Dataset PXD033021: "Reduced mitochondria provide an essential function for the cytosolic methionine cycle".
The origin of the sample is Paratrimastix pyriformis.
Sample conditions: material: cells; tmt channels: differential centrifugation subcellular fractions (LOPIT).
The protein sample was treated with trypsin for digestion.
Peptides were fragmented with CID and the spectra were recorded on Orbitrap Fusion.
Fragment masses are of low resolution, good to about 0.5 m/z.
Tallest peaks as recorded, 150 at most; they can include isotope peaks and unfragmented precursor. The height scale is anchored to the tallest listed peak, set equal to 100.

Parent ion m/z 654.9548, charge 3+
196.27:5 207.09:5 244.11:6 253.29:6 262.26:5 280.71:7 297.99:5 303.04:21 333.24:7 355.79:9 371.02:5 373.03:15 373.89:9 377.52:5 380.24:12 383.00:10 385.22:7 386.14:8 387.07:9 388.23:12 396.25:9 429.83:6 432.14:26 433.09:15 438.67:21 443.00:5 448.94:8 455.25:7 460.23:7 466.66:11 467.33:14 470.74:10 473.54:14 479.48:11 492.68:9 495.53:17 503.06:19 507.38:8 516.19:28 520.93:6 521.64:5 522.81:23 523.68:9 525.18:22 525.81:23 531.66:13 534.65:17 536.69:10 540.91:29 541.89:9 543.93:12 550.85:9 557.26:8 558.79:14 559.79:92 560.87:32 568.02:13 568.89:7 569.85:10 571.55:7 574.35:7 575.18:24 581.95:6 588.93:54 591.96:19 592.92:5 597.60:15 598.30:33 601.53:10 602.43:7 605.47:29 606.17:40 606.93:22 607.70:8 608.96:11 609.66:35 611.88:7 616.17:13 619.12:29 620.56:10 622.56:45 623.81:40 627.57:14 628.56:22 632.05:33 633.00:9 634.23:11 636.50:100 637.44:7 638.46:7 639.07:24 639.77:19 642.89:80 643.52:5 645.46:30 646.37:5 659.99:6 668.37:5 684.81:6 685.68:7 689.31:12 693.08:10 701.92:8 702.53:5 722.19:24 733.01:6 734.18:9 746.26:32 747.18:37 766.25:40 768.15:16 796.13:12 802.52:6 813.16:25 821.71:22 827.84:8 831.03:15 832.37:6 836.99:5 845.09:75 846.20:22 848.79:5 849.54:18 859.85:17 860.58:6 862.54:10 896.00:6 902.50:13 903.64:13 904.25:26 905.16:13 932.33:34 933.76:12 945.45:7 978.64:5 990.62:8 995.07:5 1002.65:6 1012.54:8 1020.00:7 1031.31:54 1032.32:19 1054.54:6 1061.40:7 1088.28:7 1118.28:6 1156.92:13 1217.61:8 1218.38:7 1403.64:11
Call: [TMT6plex]-AGGEDGEGEGEGEGAEQR (confidence 99%)
Molecular formula: C73[13C]4H120N23[15N]O36
Calculated monoisotopic mass: 1961.8402 Da
Mass error: +1.2 ppm
Explained intensity: 20%
Bonds covered: 9 of 17
Protein: DNA-directed RNA polymerase subunit (PAPYR_4329, A0ABQ8UK52)
Protein's organism: Paratrimastix pyriformis
Observed mass: 1961.843 Da
Assignments: 303.04 -> y2 | 432.14 -> y3 | 503.06 -> y4 | 689.31 -> y6 | 746.26 -> y7 | 932.33 -> y9 | 466.66 -> y9++ | 1061.40 -> y10 | 531.66 -> y10++ | 1118.28 -> y11 | 559.79 -> y11++ | 1031.31 -> b9 | 1088.28 -> b10 | 609.66 -> b11++ | 766.25 -> b15++ | 831.03 -> b16++ | 387.07 -> a3 | 516.19 -> b9++ or a4 | 1032.32 -> b9 M+1